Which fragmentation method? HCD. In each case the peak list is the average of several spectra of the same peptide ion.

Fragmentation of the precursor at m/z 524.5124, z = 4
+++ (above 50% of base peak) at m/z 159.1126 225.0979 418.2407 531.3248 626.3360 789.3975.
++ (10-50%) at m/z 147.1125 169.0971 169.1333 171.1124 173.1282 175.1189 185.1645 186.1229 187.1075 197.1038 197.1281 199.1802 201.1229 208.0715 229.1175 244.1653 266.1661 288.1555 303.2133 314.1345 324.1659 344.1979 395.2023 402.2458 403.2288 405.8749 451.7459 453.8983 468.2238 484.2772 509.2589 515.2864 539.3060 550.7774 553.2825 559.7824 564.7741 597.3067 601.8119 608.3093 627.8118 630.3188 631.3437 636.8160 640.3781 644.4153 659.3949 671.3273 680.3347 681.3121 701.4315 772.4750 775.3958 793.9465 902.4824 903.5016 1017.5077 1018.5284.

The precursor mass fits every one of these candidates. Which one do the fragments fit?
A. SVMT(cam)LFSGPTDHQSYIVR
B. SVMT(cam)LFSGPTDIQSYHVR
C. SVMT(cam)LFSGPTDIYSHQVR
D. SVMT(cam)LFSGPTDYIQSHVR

The peptide is SVMT(cam)LFSGPTDIYSHQVR (C).

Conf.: confident
Fragment matches: 789.3975 -> y6; 159.1126 -> a2; 626.3360 -> y5; 559.7824 -> y9²⁺; 405.8749 -> y10³⁺; 187.1075 -> b2; 175.1189 -> y1; 608.3093 -> y10²⁺; 509.2589 -> y8²⁺; 395.2023 -> y6²⁺; 539.3060 -> y4; 451.7459 -> y7²⁺; 402.2458 -> y3; 680.3347 -> y12²⁺; 902.4824 -> y7; 671.3273 -> y12-H2O²⁺; 1017.5077 -> y8; 636.8160 -> y11²⁺; 550.7774 -> y9-H2O²⁺; 627.8118 -> y11-H2O²⁺; 169.0971 -> b2-H2O; 314.1345 -> int PTD